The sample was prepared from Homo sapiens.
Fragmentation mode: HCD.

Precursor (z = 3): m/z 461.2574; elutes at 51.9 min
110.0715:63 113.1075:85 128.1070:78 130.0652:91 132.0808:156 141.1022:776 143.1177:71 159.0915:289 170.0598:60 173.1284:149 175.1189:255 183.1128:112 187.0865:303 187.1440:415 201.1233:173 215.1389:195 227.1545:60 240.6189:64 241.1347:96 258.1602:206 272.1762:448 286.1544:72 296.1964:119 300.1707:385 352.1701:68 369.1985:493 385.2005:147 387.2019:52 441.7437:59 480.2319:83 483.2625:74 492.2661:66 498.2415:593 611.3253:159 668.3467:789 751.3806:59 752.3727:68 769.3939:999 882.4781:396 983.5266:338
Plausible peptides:
1. LWVTLTGIEGHR [0.98]
Molecular formula: C63H100N18O17
Monoisotopic mass: 1380.7514 Da
Mass error: -0.7 ppm
Protein's organism: Homo sapiens
Precursor neutral mass: 1380.750 Da
Order not fixed by the main ion series: L1-W2, G10-H11
Peak labels: y1 = 175.1189 | y3 = 369.1985 | y4 = 498.2415 | y5 = 611.3253 | y6 = 668.3467 | y7 = 769.3939 | y7++ = 385.2005 | y8 = 882.4781 | y8++ = 441.7437 | y9 = 983.5266 | y9++ = 492.2661 | b2 = 300.1707 | y3-NH3 = 352.1701 | y4-H2O = 480.2319 | y4-H2O++ = 240.6189 | y7-H2O = 751.3806 | y7-NH3 = 752.3727 | y9-H2O++ = 483.2625 | a2 = 272.1762 | internal VT-CO = 173.1284 | internal VT-H2O = 183.1128 | internal TL-CO = 187.1440 | internal VT = 201.1233 | internal TL = 215.1389 | internal WV-CO = 258.1602 | internal WV = 286.1544 | internal WVT = 387.2019 | imm. H = 110.0715 | imm. W = 159.0915